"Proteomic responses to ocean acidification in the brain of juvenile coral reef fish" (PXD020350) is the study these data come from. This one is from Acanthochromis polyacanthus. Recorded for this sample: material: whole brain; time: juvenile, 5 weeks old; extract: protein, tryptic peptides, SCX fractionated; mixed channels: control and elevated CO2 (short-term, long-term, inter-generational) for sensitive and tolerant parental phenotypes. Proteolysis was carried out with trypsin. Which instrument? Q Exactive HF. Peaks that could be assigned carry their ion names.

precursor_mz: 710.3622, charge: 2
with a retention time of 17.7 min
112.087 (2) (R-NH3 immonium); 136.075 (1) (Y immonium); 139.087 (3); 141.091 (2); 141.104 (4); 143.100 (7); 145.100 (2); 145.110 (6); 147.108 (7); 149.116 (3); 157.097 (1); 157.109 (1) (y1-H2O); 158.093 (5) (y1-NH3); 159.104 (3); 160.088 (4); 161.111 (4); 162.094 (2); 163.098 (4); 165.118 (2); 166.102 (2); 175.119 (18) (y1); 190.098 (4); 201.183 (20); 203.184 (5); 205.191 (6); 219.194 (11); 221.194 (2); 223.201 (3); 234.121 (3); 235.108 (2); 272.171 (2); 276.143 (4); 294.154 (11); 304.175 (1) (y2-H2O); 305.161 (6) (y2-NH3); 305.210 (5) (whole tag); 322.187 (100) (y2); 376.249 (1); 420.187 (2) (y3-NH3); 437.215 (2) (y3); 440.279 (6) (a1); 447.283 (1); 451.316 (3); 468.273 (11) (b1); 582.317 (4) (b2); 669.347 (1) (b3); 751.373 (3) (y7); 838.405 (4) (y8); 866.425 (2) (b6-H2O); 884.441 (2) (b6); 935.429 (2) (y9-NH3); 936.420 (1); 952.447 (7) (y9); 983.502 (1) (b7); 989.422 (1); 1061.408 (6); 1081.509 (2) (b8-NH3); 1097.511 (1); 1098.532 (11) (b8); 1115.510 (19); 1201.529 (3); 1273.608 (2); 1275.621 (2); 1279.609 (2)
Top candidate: [iTRAQ8plex]-YNSGGTVDFR (prob. 0.99)
Formula: C55[13C]7H94N17[15N]O20
Backbone bonds with an ion: 7 of 9
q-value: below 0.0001
Measured neutral mass: 1418.710 Da
Stretches of unproven order: G4-T6